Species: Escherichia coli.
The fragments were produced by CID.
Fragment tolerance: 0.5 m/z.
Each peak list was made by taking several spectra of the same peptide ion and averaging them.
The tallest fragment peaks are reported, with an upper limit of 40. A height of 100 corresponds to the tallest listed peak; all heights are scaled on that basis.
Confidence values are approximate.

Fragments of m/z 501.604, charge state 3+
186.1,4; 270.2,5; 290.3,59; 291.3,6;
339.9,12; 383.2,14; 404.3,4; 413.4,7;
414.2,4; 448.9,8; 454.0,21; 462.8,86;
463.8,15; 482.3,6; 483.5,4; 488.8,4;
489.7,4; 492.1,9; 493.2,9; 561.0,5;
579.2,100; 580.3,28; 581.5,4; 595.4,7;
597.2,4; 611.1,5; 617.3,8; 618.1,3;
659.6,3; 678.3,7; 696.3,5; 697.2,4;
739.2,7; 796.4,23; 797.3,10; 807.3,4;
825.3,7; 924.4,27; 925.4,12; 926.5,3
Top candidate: GKQPGEVEVPVIGGH - high, 99%
Modifications: none
Explained intensity: 75%
Protein's organism: Escherichia coli
Marked peaks:
186.1,4 = b2; 270.2,5 = y3; 290.3,59 = y6²⁺; 291.3,6 = none;
339.9,12 = y7²⁺ or b7-H2O²⁺; 383.2,14 = y4; 404.3,4 = none; 413.4,7 = b8²⁺;
414.2,4 = none; 448.9,8 = none; 454.0,21 = y9²⁺ or b9-H2O²⁺; 462.8,86 = b9²⁺;
463.8,15 = none; 482.3,6 = y5; 483.5,4 = none; 488.8,4 = none;
489.7,4 = none; 492.1,9 = none; 493.2,9 = none; 561.0,5 = none;
579.2,100 = y6; 580.3,28 = y6+i; 581.5,4 = none; 595.4,7 = y12²⁺;
597.2,4 = b6; 611.1,5 = none; 617.3,8 = b12²⁺; 618.1,3 = none;
659.6,3 = y13²⁺; 678.3,7 = none; 696.3,5 = b7; 697.2,4 = none;
739.2,7 = none; 796.4,23 = none; 797.3,10 = none; 807.3,4 = none;
825.3,7 = b8; 924.4,27 = b9; 925.4,12 = b9+i; 926.5,3 = none